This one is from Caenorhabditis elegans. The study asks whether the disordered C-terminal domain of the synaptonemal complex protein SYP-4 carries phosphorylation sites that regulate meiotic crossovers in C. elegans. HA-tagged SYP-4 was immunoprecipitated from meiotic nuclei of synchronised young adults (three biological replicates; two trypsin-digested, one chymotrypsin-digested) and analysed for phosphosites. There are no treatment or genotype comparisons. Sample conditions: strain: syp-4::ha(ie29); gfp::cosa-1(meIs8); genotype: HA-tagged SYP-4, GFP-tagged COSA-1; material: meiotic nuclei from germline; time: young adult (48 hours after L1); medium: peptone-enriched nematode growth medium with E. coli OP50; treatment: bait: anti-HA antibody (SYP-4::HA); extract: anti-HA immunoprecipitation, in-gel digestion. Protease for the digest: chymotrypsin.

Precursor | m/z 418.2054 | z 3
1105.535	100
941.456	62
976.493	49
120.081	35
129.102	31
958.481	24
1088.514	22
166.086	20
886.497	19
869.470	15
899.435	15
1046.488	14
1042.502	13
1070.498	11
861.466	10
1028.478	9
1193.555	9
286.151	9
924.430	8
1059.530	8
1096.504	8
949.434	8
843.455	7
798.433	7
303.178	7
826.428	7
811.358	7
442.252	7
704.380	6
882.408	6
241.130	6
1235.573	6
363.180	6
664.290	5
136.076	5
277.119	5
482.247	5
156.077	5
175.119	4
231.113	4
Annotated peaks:
941.456: b8-NH3
120.081: immonium F
958.481: b8
166.086: y1
1070.498: b9-NH3
286.151: b2
1096.504: y9
843.455: b7
826.428: b7-NH3
811.358: y7
442.252: b3
277.119: y2-H2O
482.247: b4-NH3
Peptide call: RERGSTRDEF
Chance of being right: 99%
Theoretical neutral mass: 1251.5956 Da
Intensity explained: 34%
Bonds covered: 6 of 9
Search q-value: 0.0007
Protein's organism: Caenorhabditis elegans
Observed mass: 1251.594 Da
Residues the ladder does not order: G4-R7